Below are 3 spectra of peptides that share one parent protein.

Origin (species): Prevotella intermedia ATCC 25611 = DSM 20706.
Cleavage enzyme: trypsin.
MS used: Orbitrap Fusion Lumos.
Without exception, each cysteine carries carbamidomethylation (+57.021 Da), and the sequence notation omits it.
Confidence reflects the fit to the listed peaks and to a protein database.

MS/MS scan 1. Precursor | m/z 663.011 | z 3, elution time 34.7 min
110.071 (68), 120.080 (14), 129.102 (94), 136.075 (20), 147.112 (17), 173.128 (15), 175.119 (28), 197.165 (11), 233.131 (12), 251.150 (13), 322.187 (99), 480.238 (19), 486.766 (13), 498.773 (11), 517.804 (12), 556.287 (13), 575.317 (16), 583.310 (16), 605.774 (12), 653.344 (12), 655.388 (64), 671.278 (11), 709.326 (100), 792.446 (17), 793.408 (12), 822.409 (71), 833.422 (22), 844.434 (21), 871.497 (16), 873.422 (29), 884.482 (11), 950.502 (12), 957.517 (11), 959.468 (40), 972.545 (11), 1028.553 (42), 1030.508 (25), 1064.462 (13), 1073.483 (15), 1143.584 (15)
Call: KICSQGGLLAHLGTNDFR (prob. 0.99)
Peak identities:
110.071 68 imm(H)
120.080 14 imm(F)
129.102 94 none
136.075 20 none
147.112 17 none
173.128 15 none
175.119 28 y1
197.165 11 none
233.131 12 none
251.150 13 int. HL
322.187 99 y2
480.238 19 y8(2+)
486.766 13 none
498.773 11 none
517.804 12 none
556.287 13 none
575.317 16 none
583.310 16 b11(2+)
605.774 12 none
653.344 12 none
655.388 64 none
671.278 11 none
709.326 100 y6
792.446 17 none
793.408 12 y15(2+)
822.409 71 y7
833.422 22 b16(2+)
844.434 21 b8
871.497 16 none
873.422 29 y16(2+)
884.482 11 none
950.502 12 none
957.517 11 b9
959.468 40 y8
972.545 11 none
1028.553 42 b10
1030.508 25 y9
1064.462 13 none
1073.483 15 none
1143.584 15 y10

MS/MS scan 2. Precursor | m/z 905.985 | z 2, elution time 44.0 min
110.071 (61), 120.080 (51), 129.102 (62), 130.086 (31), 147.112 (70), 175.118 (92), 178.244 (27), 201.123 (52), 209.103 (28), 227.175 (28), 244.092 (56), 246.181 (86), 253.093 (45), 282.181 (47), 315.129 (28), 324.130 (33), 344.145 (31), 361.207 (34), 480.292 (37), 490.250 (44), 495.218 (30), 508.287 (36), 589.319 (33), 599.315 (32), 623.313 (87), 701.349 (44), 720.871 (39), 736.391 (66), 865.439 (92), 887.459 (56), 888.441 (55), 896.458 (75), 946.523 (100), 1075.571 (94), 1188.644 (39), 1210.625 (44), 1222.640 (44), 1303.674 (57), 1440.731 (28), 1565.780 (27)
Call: ISVAHDIEPLFVEDVK (prob. 0.99)
Peak identities:
110.071 61 imm(H)
120.080 51 imm(F)
129.102 62 y1-H2O
130.086 31 y1-NH3
147.112 70 y1
175.118 92 none
178.244 27 none
201.123 52 b2
209.103 28 int. AH
227.175 28 none
244.092 56 none
246.181 86 y2
253.093 45 int. HD
282.181 47 b3-H2O
315.129 28 none
324.130 33 int. AHD
344.145 31 int. VED
361.207 34 y3
480.292 37 a5
490.250 44 y4
495.218 30 int. HDIE
508.287 36 b5
589.319 33 y5
599.315 32 none
623.313 87 b6
701.349 44 int. PLFVED
720.871 39 y12(2+)
736.391 66 b7
865.439 92 b8
887.459 56 none
888.441 55 none
896.458 75 none
946.523 100 y8
1075.571 94 b10
1188.644 39 y10
1210.625 44 none
1222.640 44 b11
1303.674 57 y11
1440.731 28 y12
1565.780 27 b14

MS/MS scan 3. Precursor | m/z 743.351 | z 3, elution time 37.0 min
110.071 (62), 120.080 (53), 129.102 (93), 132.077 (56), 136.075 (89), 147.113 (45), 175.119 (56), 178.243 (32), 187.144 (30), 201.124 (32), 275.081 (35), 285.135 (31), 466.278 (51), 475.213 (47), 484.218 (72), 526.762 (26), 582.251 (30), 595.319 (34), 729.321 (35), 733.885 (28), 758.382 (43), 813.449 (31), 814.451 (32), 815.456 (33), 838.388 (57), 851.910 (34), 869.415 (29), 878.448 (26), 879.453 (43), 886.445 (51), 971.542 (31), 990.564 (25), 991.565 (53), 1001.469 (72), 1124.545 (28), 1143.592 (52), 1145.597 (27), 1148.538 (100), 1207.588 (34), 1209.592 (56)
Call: SDLEHFHTIFDQYEYRK (prob. 0.98)
Peak identities:
110.071 62 imm(H)
120.080 53 imm(F)
129.102 93 y1-H2O
132.077 56 none
136.075 89 imm(Y)
147.113 45 y1
175.119 56 none
178.243 32 none
187.144 30 none
201.124 32 none
275.081 35 none
285.135 31 int. HF
466.278 51 y3
475.213 47 b8-H2O(2+)
484.218 72 b8(2+)
526.762 26 none
582.251 30 b5
595.319 34 y4
729.321 35 b6
733.885 28 none
758.382 43 y5
813.449 31 none
814.451 32 none
815.456 33 none
838.388 57 none
851.910 34 none
869.415 29 y6-NH3
878.448 26 none
879.453 43 none
886.445 51 y6
971.542 31 none
990.564 25 none
991.565 53 none
1001.469 72 y7
1124.545 28 none
1143.592 52 none
1145.597 27 none
1148.538 100 y8
1207.588 34 none
1209.592 56 none

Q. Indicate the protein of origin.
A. Probable butyrate kinase (buk, A0A2D3L8W8).

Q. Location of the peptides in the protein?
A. ISVAHDIEPLFVEDVK (17-32), SDLEHFHTIFDQYEYRK (36-52), KICSQGGLLAHLGTNDFR (240-257).

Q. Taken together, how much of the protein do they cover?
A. Residue count: 51 covered of 354 total (14%).